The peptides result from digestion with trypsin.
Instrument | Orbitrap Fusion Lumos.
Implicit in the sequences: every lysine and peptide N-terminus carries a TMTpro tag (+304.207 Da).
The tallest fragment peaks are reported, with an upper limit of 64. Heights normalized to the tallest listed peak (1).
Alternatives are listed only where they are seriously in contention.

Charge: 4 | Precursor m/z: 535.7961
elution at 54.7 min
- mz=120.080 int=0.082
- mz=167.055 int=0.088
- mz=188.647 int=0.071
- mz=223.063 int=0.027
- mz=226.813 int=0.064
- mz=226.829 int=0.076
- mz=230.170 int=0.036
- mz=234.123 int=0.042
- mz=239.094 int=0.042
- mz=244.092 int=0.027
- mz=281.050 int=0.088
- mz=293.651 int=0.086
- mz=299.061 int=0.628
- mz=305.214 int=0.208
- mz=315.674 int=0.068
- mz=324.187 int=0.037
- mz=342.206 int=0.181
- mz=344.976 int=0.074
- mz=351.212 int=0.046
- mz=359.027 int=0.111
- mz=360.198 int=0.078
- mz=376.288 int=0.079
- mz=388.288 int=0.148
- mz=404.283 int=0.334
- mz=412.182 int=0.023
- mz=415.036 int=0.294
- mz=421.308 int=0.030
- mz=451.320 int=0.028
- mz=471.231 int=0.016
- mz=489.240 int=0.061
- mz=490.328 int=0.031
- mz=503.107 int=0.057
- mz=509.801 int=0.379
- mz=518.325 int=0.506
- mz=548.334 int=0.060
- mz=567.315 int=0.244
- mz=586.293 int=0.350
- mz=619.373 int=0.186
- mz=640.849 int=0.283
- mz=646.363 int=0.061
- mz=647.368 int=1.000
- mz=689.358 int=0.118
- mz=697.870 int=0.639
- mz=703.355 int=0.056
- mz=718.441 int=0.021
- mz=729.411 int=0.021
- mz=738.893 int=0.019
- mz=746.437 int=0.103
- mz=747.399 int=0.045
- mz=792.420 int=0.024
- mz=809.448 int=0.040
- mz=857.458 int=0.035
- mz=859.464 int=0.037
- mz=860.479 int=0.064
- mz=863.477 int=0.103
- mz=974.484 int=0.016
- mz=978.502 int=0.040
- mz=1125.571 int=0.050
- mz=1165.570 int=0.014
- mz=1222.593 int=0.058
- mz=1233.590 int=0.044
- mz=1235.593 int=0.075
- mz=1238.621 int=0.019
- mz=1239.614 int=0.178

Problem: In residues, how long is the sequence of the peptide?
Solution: A total of 13 residues.

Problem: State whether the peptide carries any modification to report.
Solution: No.

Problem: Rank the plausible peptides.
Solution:
1) VNEVNFDKPENAR (prob. 0.99)

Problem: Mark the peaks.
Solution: imm F at 120.080; internal NE at 244.092; y5++ at 293.651; intact tag at 305.214; y3 at 360.198; a1 at 376.288; b1 at 404.283; internal PENA at 412.182; y4-H2O at 471.231; y4 at 489.240; a2 at 490.328; y6++ at 509.801; b2 at 518.325; internal DK at 548.334; y7++ at 567.315; y5 at 586.293; a3 at 619.373; y8++ at 640.849; b3 at 647.368; y9-NH3++ at 689.358; y9++ at 697.870; a4 at 718.441; b4-NH3 at 729.411; y10-NH3++ at 738.893; b4 at 746.437; y10++ at 747.399; internal NFDK at 809.448; b5 at 860.479

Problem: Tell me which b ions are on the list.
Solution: b1, b2, b3, b4 and b5.

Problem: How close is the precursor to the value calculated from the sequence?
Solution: The calculated m/z is 535.7965, so the error is -0.8 ppm.